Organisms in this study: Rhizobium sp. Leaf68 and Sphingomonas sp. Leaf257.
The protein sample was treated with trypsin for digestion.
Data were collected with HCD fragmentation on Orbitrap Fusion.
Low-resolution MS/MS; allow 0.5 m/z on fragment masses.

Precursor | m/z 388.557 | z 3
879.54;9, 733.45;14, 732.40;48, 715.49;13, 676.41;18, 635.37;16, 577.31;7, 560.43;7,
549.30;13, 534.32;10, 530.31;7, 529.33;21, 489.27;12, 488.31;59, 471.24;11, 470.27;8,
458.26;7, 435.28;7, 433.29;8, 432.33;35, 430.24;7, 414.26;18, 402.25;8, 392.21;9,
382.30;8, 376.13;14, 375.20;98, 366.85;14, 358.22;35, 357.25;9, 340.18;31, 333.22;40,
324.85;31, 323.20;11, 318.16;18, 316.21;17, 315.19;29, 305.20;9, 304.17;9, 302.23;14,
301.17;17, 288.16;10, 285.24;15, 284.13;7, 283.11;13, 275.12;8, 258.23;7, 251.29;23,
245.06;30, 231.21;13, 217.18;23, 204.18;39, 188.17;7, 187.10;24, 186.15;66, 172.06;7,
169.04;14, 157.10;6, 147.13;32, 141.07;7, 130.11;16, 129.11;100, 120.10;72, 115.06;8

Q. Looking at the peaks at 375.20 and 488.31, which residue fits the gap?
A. The difference is 113.11, which corresponds to leucine or isoleucine (L/I), residue mass 113.08.

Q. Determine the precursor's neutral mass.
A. With 1.00728 as the proton mass, (m/z − 1.00728) × 3 = 1162.649 Da.

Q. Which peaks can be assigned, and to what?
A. y1 +K at 147.13 | y2 +G at 204.18 | y3 +N at 318.16 | y4 +G at 375.20 | y5 +I at 488.31 | y5^2 at 245.06 | y6 +F at 635.37 | y7 +P at 732.40 | y7^2 at 366.85 | y8 +F at 879.54 | b2 +VG at 157.10 | b3 +K at 285.24 | b4 +F at 432.33 | b5 +P at 529.33 | b6 +F at 676.41 | y2-18 at 186.15 | y3-17 at 301.17 | y4-18 at 357.25 | y5-17 at 471.24 | b4-18 at 414.26 | a2 or y1-18 at 129.11 | F immonium at 120.10 | y4 isotope at 376.13 | b4 isotope at 433.29 | y5 isotope at 489.27 | b5 isotope at 530.31 | y7 isotope at 733.45

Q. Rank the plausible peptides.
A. VGKFPFIGNGK
Conf.: secure, 99%

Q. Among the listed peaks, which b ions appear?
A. b2, b3, b4, b5 and b6.

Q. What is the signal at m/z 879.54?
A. That peak, m/z 879.54, is y8: the last 8 residues (FPFIGNGK), charge 1+.